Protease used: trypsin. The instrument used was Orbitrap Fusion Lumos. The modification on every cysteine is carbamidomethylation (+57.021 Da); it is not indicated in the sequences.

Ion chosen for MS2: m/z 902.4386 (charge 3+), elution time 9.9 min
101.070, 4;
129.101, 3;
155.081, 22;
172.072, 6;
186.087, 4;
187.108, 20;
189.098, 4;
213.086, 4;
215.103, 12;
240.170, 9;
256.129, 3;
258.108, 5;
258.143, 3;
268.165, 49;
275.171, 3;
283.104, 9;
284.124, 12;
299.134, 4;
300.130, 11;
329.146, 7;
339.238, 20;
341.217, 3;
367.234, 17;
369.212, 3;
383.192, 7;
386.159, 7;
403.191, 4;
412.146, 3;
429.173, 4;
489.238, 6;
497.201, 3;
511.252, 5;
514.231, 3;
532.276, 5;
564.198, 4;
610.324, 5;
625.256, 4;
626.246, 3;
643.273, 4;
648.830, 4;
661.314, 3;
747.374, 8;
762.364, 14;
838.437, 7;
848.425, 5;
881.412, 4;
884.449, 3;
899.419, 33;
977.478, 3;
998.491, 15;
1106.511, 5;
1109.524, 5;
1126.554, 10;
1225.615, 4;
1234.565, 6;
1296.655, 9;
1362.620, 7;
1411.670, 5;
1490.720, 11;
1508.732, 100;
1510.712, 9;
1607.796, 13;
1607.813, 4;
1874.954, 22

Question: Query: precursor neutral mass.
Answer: 2704.294 Da, i.e. (m/z − 1.00728) × 3.

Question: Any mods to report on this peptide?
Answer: Nope.

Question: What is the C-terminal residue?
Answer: Lysine, written K.

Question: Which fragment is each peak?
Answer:
mz,ion
275.171,y2 +QK
532.276,y4 +EQ
661.314,y5 +E
762.364,y6 +T
899.419,y7 +H
998.491,y8 +V
1126.554,y9 +Q
1225.615,y10 +V
1296.655,y11 +A
648.830,y11^2
1411.670,y12 +D
1508.732,y13 +P
1607.796,y14 +V
1874.954,y17 +PGI
215.103,b2 +DV
329.146,b3 +N
514.231,b5 +GQ
643.273,b6 +E
129.101,y1-H2O
258.143,y2-NH3
881.412,y7-H2O
1109.524,y9-NH3
1490.720,y13-H2O
497.201,b5-NH3
625.256,b6-H2O
626.246,b6-NH3
187.108,a2
155.081,PG internal
172.072,NG internal
186.087,GQ internal
213.086,PD internal
256.129,TPG internal
258.108,QE internal
268.165,PGI internal
284.124,PDA internal
300.130,NGQ internal
367.234,PGIV internal
369.212,TPGI internal
383.192,VPDA internal
429.173,NGQE internal
511.252,PDAVQ internal
610.324,PDAVQV internal
101.070,immonium Q

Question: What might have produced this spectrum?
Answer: DVNGQESTPGIVPDAVQVHTEEQQK
Est. probability: 99%

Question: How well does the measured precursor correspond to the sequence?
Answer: A theoretical m/z of 902.4386 puts the error at 0.0 ppm.

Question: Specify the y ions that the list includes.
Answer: y2, y4, y5, y6, y7, y8, y9, y10, y11, y12, y13, y14 and y17.

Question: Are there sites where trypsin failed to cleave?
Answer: Missed cleavages: none.